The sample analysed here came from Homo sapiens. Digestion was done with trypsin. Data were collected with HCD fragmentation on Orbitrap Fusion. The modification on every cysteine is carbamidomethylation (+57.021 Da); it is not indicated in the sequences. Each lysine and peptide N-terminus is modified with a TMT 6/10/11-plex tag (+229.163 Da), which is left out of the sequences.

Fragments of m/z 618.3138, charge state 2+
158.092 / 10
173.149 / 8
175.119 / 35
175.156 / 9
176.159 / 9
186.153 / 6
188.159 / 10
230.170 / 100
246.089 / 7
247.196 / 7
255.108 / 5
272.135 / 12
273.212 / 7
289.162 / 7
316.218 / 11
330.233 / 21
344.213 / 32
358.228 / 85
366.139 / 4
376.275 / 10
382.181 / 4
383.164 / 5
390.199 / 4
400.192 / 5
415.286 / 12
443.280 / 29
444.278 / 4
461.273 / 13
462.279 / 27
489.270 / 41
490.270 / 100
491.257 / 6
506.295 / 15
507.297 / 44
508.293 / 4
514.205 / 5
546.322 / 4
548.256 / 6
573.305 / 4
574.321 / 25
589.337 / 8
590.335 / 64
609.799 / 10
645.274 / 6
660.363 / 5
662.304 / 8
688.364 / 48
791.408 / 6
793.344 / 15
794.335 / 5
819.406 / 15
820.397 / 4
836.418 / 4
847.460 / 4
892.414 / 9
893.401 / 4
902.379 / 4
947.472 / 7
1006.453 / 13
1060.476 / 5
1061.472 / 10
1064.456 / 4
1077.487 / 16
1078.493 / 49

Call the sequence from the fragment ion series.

A neutral mass of 1234.613 Da follows from the precursor at m/z 618.3138 with charge 2+.

Starting from water plus a proton (19.018), the y series reads from the C-terminus:
y1 175.119: +156.101 = R
y2 289.162: +114.043 = N
y4 548.256: +259.094 = possibly C(+57.02) + V, or M + Q
y5 662.304: +114.048 = N
y6 793.344: +131.040 = M
y7 892.414: +99.070 = V
Gap between the last y ion and the whole peptide (MH+): 343.21 = N with the terminal +229.16

We read the b series from the N-terminus, starting from a proton (1.007):
b1 344.213: +343.206 = N with the terminal +229.16
b2 443.280: +99.067 = V
b3 574.321: +131.041 = M
b4 688.364: +114.043 = N
b5 819.406: +131.042 = M
b6 947.472: +128.066 = Q
Step from the final b ion to the whole peptide (MH+ - H2O): 270.14 = possibly N + R

Answer: the peptide is NVMNMQNR, with calculated mass 1234.611 Da.

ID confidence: 99%
Interpreted peaks:
  175.119 y1
  289.162 y2
  548.256 y4
  662.304 y5
  793.344 y6
  892.414 y7
  344.213 b1
  443.280 b2
  574.321 b3
  688.364 b4
  819.406 b5
  947.472 b6
  158.092 y1-17
  272.135 y2-17
  400.192 y3-17
  645.274 y5-17
  316.218 a1
  415.286 a2
  546.322 a3
  791.408 a5
  609.799 parent-17^2
  230.170 whole tag